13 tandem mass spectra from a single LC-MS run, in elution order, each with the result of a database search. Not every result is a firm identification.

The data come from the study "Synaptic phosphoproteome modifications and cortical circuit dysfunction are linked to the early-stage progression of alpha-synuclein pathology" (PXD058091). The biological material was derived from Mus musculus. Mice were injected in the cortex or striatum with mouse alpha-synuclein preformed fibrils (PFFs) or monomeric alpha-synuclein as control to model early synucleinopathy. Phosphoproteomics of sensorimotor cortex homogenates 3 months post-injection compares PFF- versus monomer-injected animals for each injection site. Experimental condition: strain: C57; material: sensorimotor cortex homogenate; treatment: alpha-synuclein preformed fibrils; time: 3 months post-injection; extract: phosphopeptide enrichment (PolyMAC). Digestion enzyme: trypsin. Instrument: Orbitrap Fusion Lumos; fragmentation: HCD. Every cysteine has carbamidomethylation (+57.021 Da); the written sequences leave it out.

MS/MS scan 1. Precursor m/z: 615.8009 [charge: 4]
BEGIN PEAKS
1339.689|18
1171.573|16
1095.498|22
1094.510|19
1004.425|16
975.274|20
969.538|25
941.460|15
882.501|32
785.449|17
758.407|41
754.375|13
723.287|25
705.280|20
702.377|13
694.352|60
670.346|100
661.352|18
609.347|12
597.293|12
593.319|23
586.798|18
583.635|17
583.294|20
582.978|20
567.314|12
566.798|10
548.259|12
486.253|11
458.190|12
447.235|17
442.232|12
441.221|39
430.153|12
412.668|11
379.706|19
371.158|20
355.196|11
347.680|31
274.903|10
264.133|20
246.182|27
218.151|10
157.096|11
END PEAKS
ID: RSS[+79.9663]QPSPTTVPASDSPPAKQDVK (low, 55%) / RS[+79.9663]SQPSPTTVPASDSPPAKQDVK (very low, 35%)
These differ only in where the modification sits.
Annotation, assuming the first: 246.182 y2 | 355.196 internal VPAS | 371.158 internal PASD | 441.221 b4-H3PO4 | 447.235 y13+++ | 458.190 internal PASDS | 567.314 internal PTTVPA | 661.352 y13-H2O++ | 670.346 y13++ | 705.280 b6-H2O | 723.287 b6 | 785.449 y7 | 882.501 y8 | 969.538 y9 | 1004.425 b9-H2O | 1339.689 y13

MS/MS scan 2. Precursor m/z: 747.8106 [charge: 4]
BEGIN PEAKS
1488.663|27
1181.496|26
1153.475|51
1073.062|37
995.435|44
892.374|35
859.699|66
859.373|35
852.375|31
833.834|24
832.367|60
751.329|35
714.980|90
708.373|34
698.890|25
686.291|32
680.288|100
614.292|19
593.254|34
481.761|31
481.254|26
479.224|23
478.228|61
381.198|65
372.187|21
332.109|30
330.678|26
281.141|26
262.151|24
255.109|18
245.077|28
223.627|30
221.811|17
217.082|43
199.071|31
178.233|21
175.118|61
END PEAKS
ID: EDAPPEDKESES[+79.9663]EAKLDGETASDSESR (moderate, 70%) / EDAPPEDKES[+79.9663]ESEAKLDGETASDSESR (very low, 20%)
These differ only in where the modification sits.
Annotation, assuming the first: 175.118 y1 | 217.082 a2 | 245.077 b2 | 262.151 y2 | 332.109 internal DSE | 478.228 y4 | 593.254 y5 | 680.288 y6 | 751.329 y7 | 832.367 y16-H3PO4++ | 852.375 y8 | 859.373 y23+++ | 1153.475 y11

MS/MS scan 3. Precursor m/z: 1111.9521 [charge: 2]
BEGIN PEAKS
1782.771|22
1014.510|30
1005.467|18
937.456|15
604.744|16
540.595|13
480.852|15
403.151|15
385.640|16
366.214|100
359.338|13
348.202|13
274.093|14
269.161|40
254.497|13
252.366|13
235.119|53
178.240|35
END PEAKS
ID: AEDSYTSQHTS[+79.9663]PESEGAPHL (very low, 35%) / AEDSYTSQHTSPES[+79.9663]EGAPHL (very low, 20%)
These differ only in where the modification sits.
Annotation, assuming the first: 269.161 y2 | 348.202 y3-H2O | 366.214 y3 | 403.151 b4 | 1005.467 y10-H3PO4

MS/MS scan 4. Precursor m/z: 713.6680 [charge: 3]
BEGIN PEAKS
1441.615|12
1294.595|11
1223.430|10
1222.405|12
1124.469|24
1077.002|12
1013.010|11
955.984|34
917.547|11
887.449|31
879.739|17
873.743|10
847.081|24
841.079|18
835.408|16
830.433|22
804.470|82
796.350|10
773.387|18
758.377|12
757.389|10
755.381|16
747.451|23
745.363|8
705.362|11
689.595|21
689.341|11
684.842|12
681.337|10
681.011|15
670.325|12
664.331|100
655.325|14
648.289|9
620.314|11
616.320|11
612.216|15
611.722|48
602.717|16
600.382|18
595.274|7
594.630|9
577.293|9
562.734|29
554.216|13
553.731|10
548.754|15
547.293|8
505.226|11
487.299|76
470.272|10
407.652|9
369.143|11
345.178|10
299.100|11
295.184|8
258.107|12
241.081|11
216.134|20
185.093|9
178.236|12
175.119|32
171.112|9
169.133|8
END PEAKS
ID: RVHS[+79.9663]DSETDDIGFIPSKR (moderate, 65%) / RVHSDS[+79.9663]ETDDIGFIPSKR (very low, 25%) / RVHSDSET[+79.9663]DDIGFIPSKR (very low, 5%)
These differ only in where the modification sits.
Annotation, assuming the first: 175.119 y1 | 470.272 y4-NH3 | 487.299 y4 | 505.226 b9-H3PO4++ | 554.216 b9++ | 562.734 b10-H3PO4++ | 600.382 y5 | 602.717 b10-H2O++ | 611.722 b10++ | 616.320 y11-NH3++ | 681.011 precursor-H3PO4+++ | 747.451 y6 | 804.470 y7 | 917.547 y8 | 1124.469 b10-H3PO4 | 1441.615 b13-H3PO4

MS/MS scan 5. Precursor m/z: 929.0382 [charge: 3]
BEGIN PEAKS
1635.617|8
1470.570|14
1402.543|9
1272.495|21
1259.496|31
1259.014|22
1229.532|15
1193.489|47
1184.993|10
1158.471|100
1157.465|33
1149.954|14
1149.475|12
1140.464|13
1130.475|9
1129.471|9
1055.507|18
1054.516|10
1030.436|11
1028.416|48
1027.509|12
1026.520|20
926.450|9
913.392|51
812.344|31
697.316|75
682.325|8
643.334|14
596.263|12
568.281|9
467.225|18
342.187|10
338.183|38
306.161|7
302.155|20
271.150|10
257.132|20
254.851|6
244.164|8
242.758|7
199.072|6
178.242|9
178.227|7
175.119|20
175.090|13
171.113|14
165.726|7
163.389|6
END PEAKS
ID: GLMAGGRPEGQYS[+79.9663]EDEDTDTEEYR (very high, 99%)
Theoretical neutral mass: 2784.0858 Da
Explained intensity: 61%
Residues the ladder does not order: G1-L2, A4-G6, P8-G10, Y12-E14
Annotation: 171.113 b2 | 175.119 y1 | 271.150 internal GGR | 302.155 b3 | 338.183 y2 | 342.187 internal AGGR | 467.225 y3 | 596.263 y4 | 643.334 b7 | 697.316 y5 | 812.344 y6 | 913.392 y7 | 926.450 b10 | 1026.520 a11 | 1028.416 y8 | 1054.516 b11 | 1129.471 y19-H3PO4++ | 1149.954 y18++ | 1157.465 y9 | 1193.489 y21-H3PO4++ | 1259.014 y22-H3PO4++ | 1272.495 y10 | 1470.570 y12-H3PO4

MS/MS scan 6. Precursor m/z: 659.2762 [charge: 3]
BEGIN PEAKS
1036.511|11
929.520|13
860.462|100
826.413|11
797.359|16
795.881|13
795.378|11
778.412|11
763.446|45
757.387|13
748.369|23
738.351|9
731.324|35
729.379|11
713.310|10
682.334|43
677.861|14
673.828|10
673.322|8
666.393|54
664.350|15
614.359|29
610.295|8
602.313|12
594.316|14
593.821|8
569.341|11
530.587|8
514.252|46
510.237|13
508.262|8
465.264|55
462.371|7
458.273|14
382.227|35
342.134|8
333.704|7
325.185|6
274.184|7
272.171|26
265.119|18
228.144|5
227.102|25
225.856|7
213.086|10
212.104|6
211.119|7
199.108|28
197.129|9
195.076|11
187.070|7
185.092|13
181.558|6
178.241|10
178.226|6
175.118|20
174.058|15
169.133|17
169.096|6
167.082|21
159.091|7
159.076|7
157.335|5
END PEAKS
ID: [+42.0106]-MDPEPTEHS[+79.9663]TDGVSVPR (low, 60%) / [+42.0106]-MDPEPTEHST[+79.9663]DGVSVPR (very low, 35%)
These differ only in where the modification sits.
Annotation, assuming the first: 174.058 b1 | 175.118 y1 | 272.171 y2 | 458.273 y4 | 614.359 y6 | 682.334 y13-H3PO4++ | 729.379 y7 | 731.324 y13++ | 795.378 y15-H3PO4++ | 795.881 y15-H3PO4++ isotope | 1036.511 y10-H3PO4

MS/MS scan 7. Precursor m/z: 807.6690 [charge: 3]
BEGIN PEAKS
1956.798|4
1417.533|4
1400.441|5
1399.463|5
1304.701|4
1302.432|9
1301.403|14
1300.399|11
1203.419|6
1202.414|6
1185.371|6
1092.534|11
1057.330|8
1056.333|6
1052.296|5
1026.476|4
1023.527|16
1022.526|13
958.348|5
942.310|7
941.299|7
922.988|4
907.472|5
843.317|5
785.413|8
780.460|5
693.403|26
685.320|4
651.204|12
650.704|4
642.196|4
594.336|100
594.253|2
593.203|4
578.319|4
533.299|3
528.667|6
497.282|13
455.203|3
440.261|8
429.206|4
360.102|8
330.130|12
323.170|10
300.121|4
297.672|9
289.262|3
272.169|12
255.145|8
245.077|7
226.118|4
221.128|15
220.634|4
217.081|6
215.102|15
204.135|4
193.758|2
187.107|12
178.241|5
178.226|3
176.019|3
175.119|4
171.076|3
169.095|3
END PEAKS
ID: TFSHS[+79.9663]DGEDEDVDVDVPGPAPR (very low, 35%) / TFS[+79.9663]HSDGEDEDVDVDVPGPAPR (very low, 35%) / T[+79.9663]FSHSDGEDEDVDVDVPGPAPR (very low, 25%)
These differ only in where the modification sits.
Annotation, assuming the first: 169.095 internal PA | 175.119 y1 | 187.107 internal DV-CO | 215.102 internal DV | 217.081 internal ED-CO | 220.634 y4++ | 221.128 a2 | 226.118 internal GPA | 245.077 internal ED | 255.145 y2-NH3 | 272.169 y2 | 297.672 y6++ | 323.170 internal PGPA | 330.130 internal DVD | 360.102 internal DED | 440.261 y4 | 455.203 b4-H2O | 497.282 y5 | 528.667 b9++ | 594.336 y6 | 650.704 b11++ | 693.403 y7 | 843.317 b8-H3PO4 | 941.299 b8 | 942.310 b8 isotope | 958.348 b9-H3PO4 | 1022.526 y10 | 1056.333 b9 | 1057.330 b9 isotope | 1185.371 b10 | 1202.414 b11-H3PO4 | 1203.419 b11-H3PO4 isotope | 1300.399 b11 | 1301.403 b11 isotope | 1399.463 b12

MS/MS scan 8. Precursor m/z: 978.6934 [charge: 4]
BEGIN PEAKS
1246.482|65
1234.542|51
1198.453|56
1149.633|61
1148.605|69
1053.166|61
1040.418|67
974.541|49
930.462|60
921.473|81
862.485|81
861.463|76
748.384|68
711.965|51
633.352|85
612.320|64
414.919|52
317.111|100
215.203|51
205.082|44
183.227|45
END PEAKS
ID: DSNMPDSRDDQQQGASLGTSQDNSQTSSLIDGQTLSK (low, 60%)
Annotation: 317.111 b3 | 633.352 y6 | 748.384 y7 | 861.463 y8 | 974.541 y9 | 1148.605 y11

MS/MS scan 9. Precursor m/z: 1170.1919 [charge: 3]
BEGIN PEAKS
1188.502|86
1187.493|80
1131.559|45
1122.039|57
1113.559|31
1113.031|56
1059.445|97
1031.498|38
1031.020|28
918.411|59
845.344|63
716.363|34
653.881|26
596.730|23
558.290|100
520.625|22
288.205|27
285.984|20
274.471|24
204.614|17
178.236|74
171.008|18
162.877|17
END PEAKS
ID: REESPMDVDQPS[+79.9663]PSAQDTQSIVISDGTPQGEK (very low, 35%) / REESPMDVDQPSPSAQDTQS[+79.9663]IVISDGTPQGEK (very low, 10%) / REESPMDVDQPSPS[+79.9663]AQDTQSIVISDGTPQGEK (very low, 10%)
These differ only in where the modification sits.
Annotation, assuming the first: 558.290 y5 | 716.363 y7 | 845.344 b7 | 918.411 y9 | 1031.498 y10 | 1059.445 b9 | 1113.559 y11-NH3 | 1187.493 b10 | 1188.502 b10 isotope

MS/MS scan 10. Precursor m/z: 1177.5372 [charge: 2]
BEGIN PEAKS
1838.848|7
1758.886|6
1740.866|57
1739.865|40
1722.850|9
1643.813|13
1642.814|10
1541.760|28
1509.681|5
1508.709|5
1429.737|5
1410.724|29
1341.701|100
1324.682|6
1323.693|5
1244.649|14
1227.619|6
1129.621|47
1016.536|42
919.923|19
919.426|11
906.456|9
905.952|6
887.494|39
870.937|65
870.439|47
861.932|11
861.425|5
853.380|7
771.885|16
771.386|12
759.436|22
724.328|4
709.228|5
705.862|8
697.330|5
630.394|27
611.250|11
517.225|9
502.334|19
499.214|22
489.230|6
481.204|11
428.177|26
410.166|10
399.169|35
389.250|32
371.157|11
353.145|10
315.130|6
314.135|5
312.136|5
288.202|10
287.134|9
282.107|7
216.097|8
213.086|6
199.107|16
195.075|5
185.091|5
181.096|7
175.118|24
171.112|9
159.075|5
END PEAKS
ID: ETTGGAPTMS[+79.9663]PDLEQEQLTIR (very high, 99%)
Theoretical neutral mass: 2353.0509 Da
Explained intensity: 84%
Residues the ladder does not order: E1-A6, P7-M9
Annotation: 159.075 internal TG | 171.112 internal PT-CO | 175.118 y1 | 181.096 internal PT-H2O | 199.107 internal PT | 213.086 b2-H2O | 216.097 internal TGG | 287.134 internal TGGA | 288.202 y2 | 314.135 b3-H2O | 371.157 b4-H2O | 389.250 y3 | 428.177 b5-H2O | 489.230 a6 | 499.214 b6-H2O | 502.334 y4 | 517.225 b6 | 630.394 y5 | 705.862 y12-H3PO4++ | 709.228 internal PTMS[+79.9663]PD | 759.436 y6 | 771.386 y13-H3PO4++ | 771.885 y13-H3PO4++ isotope | 870.439 y15-H3PO4++ | 870.937 y15-H3PO4++ isotope | 887.494 y7 | 905.952 y16-H3PO4++ | 906.456 y16-H3PO4++ isotope | 919.426 y15++ | 919.923 y15++ isotope | 1016.536 y8 | 1129.621 y9 | 1227.619 y10-NH3 | 1244.649 y10 | 1323.693 y11-H2O | 1324.682 y11-NH3 | 1341.701 y11 | 1410.724 y12-H3PO4 | 1508.709 y12 | 1541.760 y13-H3PO4 | 1642.814 y14-H3PO4 | 1643.813 y14-H3PO4 isotope | 1739.865 y15-H3PO4 | 1740.866 y15-H3PO4 isotope

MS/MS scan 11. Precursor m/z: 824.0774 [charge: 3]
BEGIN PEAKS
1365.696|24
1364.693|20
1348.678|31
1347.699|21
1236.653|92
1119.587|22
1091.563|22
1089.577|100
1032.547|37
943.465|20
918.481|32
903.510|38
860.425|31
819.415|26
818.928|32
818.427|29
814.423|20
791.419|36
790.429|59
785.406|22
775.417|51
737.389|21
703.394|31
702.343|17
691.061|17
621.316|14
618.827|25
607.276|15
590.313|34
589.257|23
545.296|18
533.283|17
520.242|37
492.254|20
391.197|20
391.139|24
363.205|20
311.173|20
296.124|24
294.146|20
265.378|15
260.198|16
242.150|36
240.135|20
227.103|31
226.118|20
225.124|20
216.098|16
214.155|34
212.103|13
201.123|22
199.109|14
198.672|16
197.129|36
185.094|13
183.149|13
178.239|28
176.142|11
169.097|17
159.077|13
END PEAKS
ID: QLS[+79.9663]PESLGTLQFGELSLGKEEK (very high, 98%)
Theoretical neutral mass: 2469.2040 Da
Explained intensity: 55%
Residues the ladder does not order: Q1-L2, S3-E5, S6-L7, G8-L10, K19-K22
Annotation: 159.077 internal GT | 199.109 internal PE-CO | 201.123 internal SL | 214.155 a2 | 225.124 b2-NH3 | 227.103 internal PE | 242.150 b2 | 311.173 b3-H3PO4 | 391.139 b3-H2O | 533.283 y4 | 545.296 y10++ | 590.313 y5 | 618.827 y11++ | 703.394 y6 | 737.389 b7-H3PO4 | 790.429 y7 | 791.419 precursor-H3PO4+++ | 818.427 y15++ | 818.928 y15++ isotope | 903.510 y8 | 918.481 y17++ | 1032.547 y9 | 1089.577 y10 | 1236.653 y11 | 1347.699 y12-NH3 | 1364.693 y12 | 1365.696 y12 isotope

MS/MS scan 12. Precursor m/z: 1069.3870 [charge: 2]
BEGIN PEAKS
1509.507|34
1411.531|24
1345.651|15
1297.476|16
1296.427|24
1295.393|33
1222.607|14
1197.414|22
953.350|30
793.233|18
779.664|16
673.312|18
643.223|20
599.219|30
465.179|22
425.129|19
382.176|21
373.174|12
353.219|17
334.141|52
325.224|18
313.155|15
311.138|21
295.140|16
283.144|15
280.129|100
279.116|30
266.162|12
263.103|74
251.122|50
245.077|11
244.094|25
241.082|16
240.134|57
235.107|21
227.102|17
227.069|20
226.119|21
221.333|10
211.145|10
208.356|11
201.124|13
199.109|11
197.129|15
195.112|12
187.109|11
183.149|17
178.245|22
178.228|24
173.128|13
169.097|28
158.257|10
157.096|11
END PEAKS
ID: YFAES[+79.9663]DEEEDVDFAMFN (high, 90%)
Theoretical neutral mass: 2136.7547 Da
Explained intensity: 32%
Residues the ladder does not order: Y1-F2, E4-D10, V11-M15, F16-N17
Annotation: 263.103 y2-NH3 | 280.129 y2 | 283.144 a2 | 311.138 b2 | 334.141 internal DFA | 382.176 b3 | 465.179 y4-NH3 | 953.350 b8-H3PO4 | 1197.414 b10-H3PO4 | 1295.393 b10

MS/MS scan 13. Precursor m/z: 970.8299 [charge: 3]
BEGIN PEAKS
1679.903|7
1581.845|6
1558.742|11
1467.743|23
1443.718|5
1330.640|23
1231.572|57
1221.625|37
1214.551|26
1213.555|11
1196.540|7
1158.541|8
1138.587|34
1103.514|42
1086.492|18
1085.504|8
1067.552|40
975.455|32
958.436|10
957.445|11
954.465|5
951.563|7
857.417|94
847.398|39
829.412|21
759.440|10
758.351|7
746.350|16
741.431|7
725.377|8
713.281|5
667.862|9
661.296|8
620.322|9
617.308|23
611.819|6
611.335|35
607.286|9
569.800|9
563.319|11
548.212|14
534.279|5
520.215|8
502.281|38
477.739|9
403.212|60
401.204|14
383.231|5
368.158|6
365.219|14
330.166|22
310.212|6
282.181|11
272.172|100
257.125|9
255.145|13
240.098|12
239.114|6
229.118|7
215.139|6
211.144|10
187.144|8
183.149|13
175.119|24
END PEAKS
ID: IPVPSS[+79.9663]PVPIATIDLVQQQTEDVMPR (moderate, 70%) / IPVPS[+79.9663]SPVPIATIDLVQQQTEDVMPR (very low, 30%)
These differ only in where the modification sits.
Annotation, assuming the first: 175.119 y1 | 183.149 a2 | 187.144 internal TI-CO | 211.144 b2 | 215.139 internal TI | 229.118 internal ID | 255.145 y2-NH3 | 257.125 internal QQ | 272.172 y2 | 282.181 internal PIA | 310.212 b3 | 330.166 internal TID | 383.231 internal PIAT | 401.204 internal ATID | 403.212 y3 | 502.281 y4 | 548.212 internal PVPSS[+79.9663] | 563.319 b6-H3PO4 | 607.286 y10-H2O++ | 617.308 y5 | 661.296 b6 | 746.350 y6 | 758.351 b7 | 759.440 b8-H3PO4 | 847.398 y7 | 857.417 b8 | 954.465 b9 | 957.445 y8-H2O | 958.436 y8-NH3 | 975.455 y8 | 1067.552 b10 | 1085.504 y9-H2O | 1086.492 y9-NH3 | 1103.514 y9 | 1138.587 b11 | 1213.555 y10-H2O | 1214.551 y10-NH3 | 1221.625 b12-H2O | 1231.572 y10 | 1330.640 y11 | 1443.718 y12 | 1467.743 b14 | 1558.742 y13 | 1679.903 b16